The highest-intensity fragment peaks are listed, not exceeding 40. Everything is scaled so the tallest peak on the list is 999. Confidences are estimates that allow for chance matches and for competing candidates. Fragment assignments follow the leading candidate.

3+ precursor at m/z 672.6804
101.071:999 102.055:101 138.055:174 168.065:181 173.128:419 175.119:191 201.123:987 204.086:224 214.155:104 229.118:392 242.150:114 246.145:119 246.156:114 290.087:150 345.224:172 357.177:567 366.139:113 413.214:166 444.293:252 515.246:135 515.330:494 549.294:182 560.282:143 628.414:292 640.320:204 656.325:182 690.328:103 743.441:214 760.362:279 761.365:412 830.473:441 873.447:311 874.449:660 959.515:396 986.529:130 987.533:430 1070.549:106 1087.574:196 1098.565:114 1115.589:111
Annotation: -
Suggested sequence: no confident match

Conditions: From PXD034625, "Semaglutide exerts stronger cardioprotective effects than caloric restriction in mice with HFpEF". Source organism: Mus musculus. Proteins from plasma digested with trypsin, peptides fractionated offline (Dionex Ultimate 3000), separated by Easy-nLC 1200 and measured on Orbitrap Exploris 480 or Q Exactive HF; DDA library runs, DIA for samples. Conditions of this sample: material: blood plasma. Digestion was done with trypsin. Precursors were fragmented using HCD.